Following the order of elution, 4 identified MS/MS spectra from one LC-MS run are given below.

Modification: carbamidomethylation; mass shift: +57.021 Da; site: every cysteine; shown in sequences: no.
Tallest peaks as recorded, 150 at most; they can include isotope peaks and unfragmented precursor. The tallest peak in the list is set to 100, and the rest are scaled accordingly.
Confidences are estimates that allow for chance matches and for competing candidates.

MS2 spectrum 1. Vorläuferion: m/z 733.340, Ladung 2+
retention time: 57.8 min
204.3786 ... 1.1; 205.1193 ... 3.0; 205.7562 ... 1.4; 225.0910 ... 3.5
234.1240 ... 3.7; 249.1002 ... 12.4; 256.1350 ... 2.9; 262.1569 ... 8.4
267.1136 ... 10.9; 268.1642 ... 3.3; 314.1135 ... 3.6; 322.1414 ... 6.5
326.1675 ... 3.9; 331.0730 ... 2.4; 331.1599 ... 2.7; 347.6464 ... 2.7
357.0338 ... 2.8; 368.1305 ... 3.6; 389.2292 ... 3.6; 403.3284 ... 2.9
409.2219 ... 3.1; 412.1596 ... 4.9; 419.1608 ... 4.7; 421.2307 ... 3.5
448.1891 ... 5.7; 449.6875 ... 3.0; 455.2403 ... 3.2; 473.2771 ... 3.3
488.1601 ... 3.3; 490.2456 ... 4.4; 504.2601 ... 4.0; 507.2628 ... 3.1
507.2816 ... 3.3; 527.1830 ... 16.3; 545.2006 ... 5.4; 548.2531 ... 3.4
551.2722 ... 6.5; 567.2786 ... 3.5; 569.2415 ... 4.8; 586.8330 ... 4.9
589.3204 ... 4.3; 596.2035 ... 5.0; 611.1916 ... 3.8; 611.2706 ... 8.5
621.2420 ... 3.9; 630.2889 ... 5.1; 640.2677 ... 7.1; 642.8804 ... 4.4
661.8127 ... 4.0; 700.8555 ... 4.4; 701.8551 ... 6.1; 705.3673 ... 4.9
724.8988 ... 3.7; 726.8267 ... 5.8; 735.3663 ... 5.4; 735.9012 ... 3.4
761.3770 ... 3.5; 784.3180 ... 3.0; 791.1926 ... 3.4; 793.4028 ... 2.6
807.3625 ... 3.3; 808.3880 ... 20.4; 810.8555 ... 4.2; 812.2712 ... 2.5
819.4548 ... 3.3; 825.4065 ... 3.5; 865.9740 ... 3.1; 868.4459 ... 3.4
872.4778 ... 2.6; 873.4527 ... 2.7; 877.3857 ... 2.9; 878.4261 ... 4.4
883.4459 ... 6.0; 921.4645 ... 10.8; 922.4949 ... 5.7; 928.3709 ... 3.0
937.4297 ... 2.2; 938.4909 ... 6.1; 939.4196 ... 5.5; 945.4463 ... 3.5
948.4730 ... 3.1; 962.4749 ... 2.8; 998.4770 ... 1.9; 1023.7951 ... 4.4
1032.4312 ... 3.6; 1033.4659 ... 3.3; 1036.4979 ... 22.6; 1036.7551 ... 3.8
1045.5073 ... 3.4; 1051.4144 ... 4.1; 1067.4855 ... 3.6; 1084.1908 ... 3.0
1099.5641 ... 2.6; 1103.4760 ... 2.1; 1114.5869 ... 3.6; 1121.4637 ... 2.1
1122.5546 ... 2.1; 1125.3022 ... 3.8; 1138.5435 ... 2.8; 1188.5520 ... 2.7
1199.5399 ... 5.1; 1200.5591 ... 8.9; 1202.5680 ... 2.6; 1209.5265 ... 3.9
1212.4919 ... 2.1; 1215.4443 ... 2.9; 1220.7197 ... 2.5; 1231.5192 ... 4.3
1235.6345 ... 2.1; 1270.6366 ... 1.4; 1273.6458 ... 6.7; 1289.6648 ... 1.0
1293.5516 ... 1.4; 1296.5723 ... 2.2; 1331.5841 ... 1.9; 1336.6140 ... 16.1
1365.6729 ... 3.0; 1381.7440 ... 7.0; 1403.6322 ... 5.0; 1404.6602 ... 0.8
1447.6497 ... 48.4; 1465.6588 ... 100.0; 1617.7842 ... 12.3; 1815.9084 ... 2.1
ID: EHYDLGNDLFSR (confidence 99%)
Peak identities: p at 1465.6588, y9 at 1036.4979, y7 at 808.3880, b4-18 at 527.1830, y11 at 1336.6140, b2-18 at 249.1002, b2 at 267.1136, y8 at 921.4645, b5-18 at 640.2677, b4 at 545.2006, y10 at 1199.5399, b3-18 at 412.1596, y3 at 409.2219

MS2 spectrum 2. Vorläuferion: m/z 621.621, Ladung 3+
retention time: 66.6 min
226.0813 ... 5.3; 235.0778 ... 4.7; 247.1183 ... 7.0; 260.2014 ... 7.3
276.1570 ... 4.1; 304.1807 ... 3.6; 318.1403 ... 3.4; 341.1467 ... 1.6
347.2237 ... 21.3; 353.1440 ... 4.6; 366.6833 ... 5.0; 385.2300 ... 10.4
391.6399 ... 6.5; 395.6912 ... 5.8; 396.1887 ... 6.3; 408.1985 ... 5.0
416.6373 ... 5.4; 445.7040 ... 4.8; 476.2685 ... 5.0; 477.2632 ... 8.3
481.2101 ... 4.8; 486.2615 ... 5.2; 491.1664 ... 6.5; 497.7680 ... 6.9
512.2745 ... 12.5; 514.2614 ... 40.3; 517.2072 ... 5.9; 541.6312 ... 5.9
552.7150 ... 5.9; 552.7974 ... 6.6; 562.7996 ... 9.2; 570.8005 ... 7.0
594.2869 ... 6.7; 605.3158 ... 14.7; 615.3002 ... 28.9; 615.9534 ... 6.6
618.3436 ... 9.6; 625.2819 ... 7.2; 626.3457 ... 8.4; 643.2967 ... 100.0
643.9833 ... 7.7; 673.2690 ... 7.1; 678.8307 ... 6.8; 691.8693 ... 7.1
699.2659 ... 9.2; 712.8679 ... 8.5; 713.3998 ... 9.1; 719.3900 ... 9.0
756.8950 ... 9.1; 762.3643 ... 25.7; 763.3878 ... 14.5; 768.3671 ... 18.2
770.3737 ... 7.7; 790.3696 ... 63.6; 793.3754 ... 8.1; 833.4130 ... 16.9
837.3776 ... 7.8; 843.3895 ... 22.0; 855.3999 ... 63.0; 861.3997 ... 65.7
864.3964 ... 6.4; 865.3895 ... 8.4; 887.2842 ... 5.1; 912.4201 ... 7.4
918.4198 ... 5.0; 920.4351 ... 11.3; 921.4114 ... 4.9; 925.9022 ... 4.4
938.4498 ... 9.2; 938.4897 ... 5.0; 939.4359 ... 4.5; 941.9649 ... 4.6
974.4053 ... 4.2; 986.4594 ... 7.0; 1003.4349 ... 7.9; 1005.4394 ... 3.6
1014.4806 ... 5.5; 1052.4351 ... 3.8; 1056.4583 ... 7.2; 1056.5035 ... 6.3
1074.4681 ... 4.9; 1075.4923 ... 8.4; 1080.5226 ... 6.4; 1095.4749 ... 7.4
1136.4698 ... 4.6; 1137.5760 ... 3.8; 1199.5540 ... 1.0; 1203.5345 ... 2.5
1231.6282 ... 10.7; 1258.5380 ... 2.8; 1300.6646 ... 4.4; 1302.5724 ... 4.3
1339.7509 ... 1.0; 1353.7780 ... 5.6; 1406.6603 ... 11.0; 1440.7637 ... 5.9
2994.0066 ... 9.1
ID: RDLEEFAM[+15.9949]SYEESLK (confidence 99%)
Peak identities: b5 at 643.2967, b7 at 861.3997, b6 at 790.3696, y7 at 855.3999, b4 at 514.2614, b7-18 at 843.3895, y3 at 347.2237, y6 at 768.3671, a7 at 833.4130, y5 at 605.3158, b9 at 1095.4749, y2 at 260.2014, b5-18 at 625.2819, y9-17 at 1056.4583, p-17(3+) at 615.9534, b6(2+) at 395.6912, a4 at 486.2615, y4 at 476.2685, b10 at 1258.5380, y10-17 at 1203.5345

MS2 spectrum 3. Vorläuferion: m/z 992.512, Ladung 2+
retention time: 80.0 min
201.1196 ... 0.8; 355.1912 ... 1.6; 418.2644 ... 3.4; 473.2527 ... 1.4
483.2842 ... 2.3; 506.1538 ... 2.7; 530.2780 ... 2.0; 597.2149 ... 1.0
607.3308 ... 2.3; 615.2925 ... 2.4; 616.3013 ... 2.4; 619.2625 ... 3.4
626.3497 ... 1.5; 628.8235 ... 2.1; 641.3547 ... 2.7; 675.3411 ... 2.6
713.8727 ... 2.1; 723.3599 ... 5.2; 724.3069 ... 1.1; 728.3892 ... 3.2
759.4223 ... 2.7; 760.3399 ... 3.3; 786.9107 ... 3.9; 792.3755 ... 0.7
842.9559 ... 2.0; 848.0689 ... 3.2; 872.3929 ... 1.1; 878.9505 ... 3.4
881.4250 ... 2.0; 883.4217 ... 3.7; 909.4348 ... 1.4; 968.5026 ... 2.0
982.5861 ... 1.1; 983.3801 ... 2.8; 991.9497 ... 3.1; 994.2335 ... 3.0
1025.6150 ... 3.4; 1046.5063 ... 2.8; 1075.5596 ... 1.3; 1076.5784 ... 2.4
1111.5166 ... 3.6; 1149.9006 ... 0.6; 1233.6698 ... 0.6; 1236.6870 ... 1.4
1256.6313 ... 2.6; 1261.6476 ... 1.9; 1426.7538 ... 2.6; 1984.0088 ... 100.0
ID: DIDTIGIPIHWGYEGVAK (confidence 90%)
Peak identities: p at 1984.0088, y7 at 723.3599, b7 at 728.3892, y9 at 1046.5063, y11 at 1256.6313, y13 at 1426.7538, b6 at 615.2925, y11(2+) at 628.8235, y13(2+) at 713.8727, b11 at 1261.6476, y8 at 909.4348, b10 at 1075.5596, a2 at 201.1196

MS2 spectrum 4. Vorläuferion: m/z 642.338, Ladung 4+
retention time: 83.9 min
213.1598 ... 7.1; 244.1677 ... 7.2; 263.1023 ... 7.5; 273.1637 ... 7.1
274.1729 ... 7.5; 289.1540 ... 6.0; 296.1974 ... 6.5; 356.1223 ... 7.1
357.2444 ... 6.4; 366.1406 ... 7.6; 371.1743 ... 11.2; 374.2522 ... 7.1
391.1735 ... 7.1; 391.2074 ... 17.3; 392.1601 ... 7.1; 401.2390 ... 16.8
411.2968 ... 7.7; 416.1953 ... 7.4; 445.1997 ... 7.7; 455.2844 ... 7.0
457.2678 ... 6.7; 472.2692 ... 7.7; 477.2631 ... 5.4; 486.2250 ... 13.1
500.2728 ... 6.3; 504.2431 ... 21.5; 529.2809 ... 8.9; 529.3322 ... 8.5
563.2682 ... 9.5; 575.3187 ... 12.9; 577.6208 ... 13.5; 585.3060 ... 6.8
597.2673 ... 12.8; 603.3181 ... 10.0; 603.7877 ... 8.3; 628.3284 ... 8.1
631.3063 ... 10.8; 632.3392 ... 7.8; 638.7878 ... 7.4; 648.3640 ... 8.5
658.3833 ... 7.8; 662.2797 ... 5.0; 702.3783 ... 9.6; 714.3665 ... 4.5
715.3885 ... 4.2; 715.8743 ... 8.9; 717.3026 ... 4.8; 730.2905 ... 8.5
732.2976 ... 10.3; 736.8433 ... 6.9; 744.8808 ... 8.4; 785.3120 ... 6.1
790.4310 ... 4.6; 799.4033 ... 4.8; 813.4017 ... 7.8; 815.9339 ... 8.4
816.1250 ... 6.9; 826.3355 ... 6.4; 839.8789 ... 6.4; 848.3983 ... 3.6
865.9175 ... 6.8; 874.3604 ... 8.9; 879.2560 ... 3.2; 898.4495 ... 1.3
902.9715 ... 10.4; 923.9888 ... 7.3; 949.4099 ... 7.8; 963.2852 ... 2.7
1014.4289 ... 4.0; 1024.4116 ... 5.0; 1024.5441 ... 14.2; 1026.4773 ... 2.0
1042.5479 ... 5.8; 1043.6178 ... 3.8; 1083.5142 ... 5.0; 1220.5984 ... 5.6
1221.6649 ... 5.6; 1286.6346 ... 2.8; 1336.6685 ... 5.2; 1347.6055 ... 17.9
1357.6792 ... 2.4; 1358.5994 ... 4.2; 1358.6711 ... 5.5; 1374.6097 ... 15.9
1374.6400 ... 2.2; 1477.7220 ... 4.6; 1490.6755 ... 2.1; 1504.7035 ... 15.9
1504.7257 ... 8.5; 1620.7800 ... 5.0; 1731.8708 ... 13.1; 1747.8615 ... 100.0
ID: GYTSLVVVPVGHHSVEDFNATLPK (confidence 90%)
Peak identities: y16 at 1747.8615, b5-18 at 504.2431, int. PVGH at 391.2074, int. TSLV at 401.2390, b6-18 at 603.3181, b7-18 at 702.3783, y5 at 529.3322, int. LVVV at 411.2968, y17(2+) at 923.9888, y2 at 244.1677, y16-17(2+) at 865.9175, int. VVP at 296.1974, y3 at 357.2444, y11 at 1220.5984, y7 at 790.4310, y13-17 at 1477.7220, y12 at 1357.6792

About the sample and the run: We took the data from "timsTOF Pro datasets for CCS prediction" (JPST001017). The analysed material came from Escherichia coli. Tryptic digest of Escherichia coli proteins was fractionated by strong cation exchange (SCX) StageTips and measured on a trapped ion mobility instrument. The data serve to test a model that predicts peptide collision cross section (CCS) values. The proteins underwent trypsin digestion. MS instrument: timsTOF Pro.